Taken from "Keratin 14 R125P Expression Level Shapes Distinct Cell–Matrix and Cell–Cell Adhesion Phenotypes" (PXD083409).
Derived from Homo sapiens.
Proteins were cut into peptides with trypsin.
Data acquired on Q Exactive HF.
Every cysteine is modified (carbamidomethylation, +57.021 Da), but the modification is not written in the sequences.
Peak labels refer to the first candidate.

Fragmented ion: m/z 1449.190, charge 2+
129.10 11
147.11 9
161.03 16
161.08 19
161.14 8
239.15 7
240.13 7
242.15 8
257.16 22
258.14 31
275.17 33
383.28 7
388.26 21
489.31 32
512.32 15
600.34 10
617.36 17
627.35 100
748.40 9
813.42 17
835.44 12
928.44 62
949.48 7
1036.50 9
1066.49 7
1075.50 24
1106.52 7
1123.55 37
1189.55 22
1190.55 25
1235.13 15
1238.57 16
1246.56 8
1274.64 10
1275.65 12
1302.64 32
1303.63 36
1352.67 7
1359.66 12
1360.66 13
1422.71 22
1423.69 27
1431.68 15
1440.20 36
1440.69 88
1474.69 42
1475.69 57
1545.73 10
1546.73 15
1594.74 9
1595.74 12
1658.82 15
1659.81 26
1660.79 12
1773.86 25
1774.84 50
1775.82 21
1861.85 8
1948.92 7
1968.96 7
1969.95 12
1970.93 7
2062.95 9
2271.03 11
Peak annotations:
147.11 y1 +K
275.17 y2 +Q
388.26 y3 +I
489.31 y4 +T
617.36 y5 +Q
748.40 y6 +M
835.44 y7 +S
949.48 y8 +N
1036.50 y9 +S
1123.55 y10 +S
1238.57 y11 +D
1422.71 y13 +AL
1594.74 y15 +GD
1968.96 y18 +FNL
383.28 b3 +RLL
512.32 b4 +E
627.35 b5 +D
813.42 b7 +GE
928.44 b8 +D
1075.50 b9 +F
1189.55 b10 +N
1302.64 b11 +L
1359.66 b12 +G
1474.69 b13 +D
1545.73 b14 +A
1658.82 b15 +L
1773.86 b16 +D
129.10 y1-H2O
257.16 y2-H2O
258.14 y2-NH3
600.34 y5-NH3
1106.52 y10-NH3
1066.49 b20-NH3^2+
1246.56 b23-NH3^2+
1274.64 a11
1440.20 prec-NH3^2+
242.15 int IQ
1190.55 b10 iso1
1275.65 a11 iso1
1303.63 b11 iso1
1360.66 b12 iso1
1440.69 prec-NH3^2+ iso1
1475.69 b13 iso1
1546.73 b14 iso1
1595.74 y15 iso1
1969.95 y18 iso1
Top hit: RLLEDGEDFNLGDALDSSNSMQTIQK selected as M+1
Reliability: 65%
Competing matches: RLLEDGEDFN[Deamidated]LGDALDSSNSMQTIQK 5%